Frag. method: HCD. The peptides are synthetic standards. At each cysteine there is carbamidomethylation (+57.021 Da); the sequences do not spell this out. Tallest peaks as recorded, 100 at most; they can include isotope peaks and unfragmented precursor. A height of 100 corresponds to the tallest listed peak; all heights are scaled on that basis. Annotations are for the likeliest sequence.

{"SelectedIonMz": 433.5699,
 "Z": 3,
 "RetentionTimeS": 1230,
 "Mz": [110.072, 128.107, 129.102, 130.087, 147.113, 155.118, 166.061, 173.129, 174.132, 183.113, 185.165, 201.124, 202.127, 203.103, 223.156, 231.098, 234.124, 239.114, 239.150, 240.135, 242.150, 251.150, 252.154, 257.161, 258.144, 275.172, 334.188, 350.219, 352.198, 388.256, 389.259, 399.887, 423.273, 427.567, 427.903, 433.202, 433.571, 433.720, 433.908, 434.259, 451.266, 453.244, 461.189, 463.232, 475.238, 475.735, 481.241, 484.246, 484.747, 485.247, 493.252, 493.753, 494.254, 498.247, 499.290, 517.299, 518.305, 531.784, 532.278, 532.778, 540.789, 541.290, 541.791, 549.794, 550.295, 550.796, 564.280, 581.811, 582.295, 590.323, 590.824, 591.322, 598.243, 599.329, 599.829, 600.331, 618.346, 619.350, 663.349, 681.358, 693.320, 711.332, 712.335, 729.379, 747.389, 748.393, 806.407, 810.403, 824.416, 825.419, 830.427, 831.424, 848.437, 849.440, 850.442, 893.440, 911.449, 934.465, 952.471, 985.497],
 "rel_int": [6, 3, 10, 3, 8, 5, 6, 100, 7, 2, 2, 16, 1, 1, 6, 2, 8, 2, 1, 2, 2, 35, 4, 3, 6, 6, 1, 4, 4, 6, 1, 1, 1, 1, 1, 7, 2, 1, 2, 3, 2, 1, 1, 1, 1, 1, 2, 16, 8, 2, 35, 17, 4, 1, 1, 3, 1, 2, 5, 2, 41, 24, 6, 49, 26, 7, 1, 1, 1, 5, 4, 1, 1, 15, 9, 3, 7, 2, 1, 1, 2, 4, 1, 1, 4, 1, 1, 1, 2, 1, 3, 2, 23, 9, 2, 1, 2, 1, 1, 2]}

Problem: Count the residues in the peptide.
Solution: Length: 11 residues.

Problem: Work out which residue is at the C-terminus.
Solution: Lysine, written K.

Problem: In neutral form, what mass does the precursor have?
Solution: 1297.688 Da, from (m/z − 1.00728) × 3.

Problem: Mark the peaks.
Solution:
- imm. H, 110.072
- y(1)-H2O, 129.102
- y(1)-NH3, 130.087
- y(1), 147.113
- a(2), 173.129
- a(2) M+1, 174.132
- b(2)-H2O, 183.113
- b(2), 201.124
- b(2) M+1, 202.127
- int TE-CO, 203.103
- int LH-CO, 223.156
- int TE, 231.098
- int HT, 239.114
- int IQ, 242.150
- int LH, 251.150
- int LH M+1, 252.154
- y(2)-H2O, 257.161
- y(2)-NH3, 258.144
- y(2), 275.172
- int LHT-H2O, 334.188
- int VLH, 350.219
- int LHT, 352.198
- y(3), 388.256
- y(3) M+1, 389.259
- y(10)(3+), 399.887
- a(4), 423.273
- precursor-H2O(3+), 427.567
- precursor-H2O(3+) M+1, 427.903
- precursor(3+), 433.571
- precursor(3+) M+1, 433.908
- b(4), 451.266
- int TETE, 461.189
- int LHTE, 481.241
- y(8)-H2O(2+), 484.246
- y(8)-H2O(2+) M+1, 484.747
- y(8)-H2O(2+) M+2, 485.247
- y(8)(2+), 493.252
- y(8)(2+) M+1, 493.753
- y(8)(2+) M+2, 494.254
- y(4)-H2O, 499.290
- y(4), 517.299
- y(4) M+1, 518.305
- y(9)-H2O(2+), 540.789
- y(9)-H2O(2+) M+1, 541.290
- y(9)-H2O(2+) M+2, 541.791
- y(9)(2+), 549.794
- y(9)(2+) M+1, 550.295
- y(9)(2+) M+2, 550.796
- y(10)-H2O(2+), 590.323
- y(10)-H2O(2+) M+1, 590.824
- y(10)-H2O(2+) M+2, 591.322
- y(10)(2+), 599.329
- y(10)(2+) M+1, 599.829
- y(10)(2+) M+2, 600.331
- y(5), 618.346
- y(5) M+1, 619.350
- b(6)-H2O, 663.349
- b(6), 681.358
- y(6)-H2O, 729.379
- y(6), 747.389
- y(6) M+1, 748.393
- y(7)-H2O, 830.427
- y(7)-H2O M+1, 831.424
- y(7), 848.437
- y(7) M+1, 849.440
- y(7) M+2, 850.442
- b(8)-H2O, 893.440
- b(8), 911.449
- y(8), 985.497

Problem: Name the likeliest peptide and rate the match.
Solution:
1. TVLHTETEIQK | 99%